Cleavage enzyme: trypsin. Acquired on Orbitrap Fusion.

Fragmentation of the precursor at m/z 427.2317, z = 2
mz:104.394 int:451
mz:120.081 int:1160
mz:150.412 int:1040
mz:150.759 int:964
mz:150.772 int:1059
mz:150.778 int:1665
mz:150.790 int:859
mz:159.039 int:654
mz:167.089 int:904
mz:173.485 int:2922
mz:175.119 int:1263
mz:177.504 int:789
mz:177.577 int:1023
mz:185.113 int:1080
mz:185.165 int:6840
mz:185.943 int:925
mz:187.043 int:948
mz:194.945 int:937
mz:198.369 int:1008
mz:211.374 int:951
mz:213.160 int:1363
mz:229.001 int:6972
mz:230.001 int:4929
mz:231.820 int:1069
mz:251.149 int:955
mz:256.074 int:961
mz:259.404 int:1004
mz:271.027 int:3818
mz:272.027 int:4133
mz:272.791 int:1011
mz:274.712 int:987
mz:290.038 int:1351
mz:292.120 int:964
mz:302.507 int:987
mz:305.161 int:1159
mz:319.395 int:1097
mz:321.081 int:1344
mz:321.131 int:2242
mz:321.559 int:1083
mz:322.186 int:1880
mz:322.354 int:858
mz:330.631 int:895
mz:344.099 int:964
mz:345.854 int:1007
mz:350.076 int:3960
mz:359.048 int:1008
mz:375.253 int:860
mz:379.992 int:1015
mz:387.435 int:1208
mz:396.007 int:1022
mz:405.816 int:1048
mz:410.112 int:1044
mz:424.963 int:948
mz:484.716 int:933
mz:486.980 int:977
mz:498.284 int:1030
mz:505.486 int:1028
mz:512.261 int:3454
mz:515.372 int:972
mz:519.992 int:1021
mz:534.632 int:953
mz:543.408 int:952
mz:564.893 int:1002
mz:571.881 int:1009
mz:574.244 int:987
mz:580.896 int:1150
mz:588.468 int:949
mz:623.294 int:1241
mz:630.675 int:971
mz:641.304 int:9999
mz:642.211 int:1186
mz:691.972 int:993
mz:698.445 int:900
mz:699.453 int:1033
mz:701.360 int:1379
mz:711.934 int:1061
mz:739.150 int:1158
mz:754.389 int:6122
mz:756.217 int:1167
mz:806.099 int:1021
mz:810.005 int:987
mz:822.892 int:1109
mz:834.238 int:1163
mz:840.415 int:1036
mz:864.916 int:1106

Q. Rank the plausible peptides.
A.
#1 VLEAEHR [very likely]

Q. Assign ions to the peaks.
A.
mz,ion
641.304,y5
185.165,a2
754.389,y6
512.261,y4
213.160,b2
175.119,y1
623.294,y5-H2O

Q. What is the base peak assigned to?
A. m/z 641.304: y5, the last 5 residues (EAEHR), charge 1+.

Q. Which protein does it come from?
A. Guanylate cyclase domain-containing protein (CHLRE_16g688638v5, A0A2K3CW68), residues 2265 to 2271; it is shared, with other genes numbering 3.

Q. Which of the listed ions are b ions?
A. b2.